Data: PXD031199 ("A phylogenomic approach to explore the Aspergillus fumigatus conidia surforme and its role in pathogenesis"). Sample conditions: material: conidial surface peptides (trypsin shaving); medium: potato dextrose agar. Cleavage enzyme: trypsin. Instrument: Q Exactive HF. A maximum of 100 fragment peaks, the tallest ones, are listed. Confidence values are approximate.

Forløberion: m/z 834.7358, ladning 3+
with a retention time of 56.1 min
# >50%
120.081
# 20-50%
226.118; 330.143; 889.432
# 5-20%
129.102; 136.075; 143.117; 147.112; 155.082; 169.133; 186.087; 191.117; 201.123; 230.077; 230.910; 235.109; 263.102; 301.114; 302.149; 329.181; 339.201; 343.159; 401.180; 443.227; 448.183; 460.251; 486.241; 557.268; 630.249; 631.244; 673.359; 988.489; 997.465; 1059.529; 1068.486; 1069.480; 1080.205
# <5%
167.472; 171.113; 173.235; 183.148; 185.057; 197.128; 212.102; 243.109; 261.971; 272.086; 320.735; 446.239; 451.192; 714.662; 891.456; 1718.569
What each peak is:
ion	m/z
y1	147.112
y4	460.251
y6	673.359
y8	889.432
y10	1059.529
b3	330.143
b4	401.180
b6	630.249
y1-H2O	129.102
y2-NH3	201.123
y3-NH3	329.181
y4-NH3	443.227
y9-NH3(2+)	486.241
a2	155.082
a3	302.149
int AV-CO	143.117
int AV	171.113
int AN	186.087
int NP	212.102
int PQ	226.118
int ND	230.077
int NQ	243.109
int AND	301.114
int PQL	339.201
int NDL	343.159
int FAND	448.183
F immonium	120.081
Possible peptides:
1. [Gln->pyro-Glu]-QAFANDLTNPQLM[Oxidation]AVTDNVNQAK (0.90)
Modified residues: cyclisation to pyroglutamate on the N-terminus and oxidation on M13
Cleavages seen: 8 of 22
Order taken from the database: Q1-F3, N5-D6, L7-M13, A14-V15, T16-D17, N18-V19, N20-A22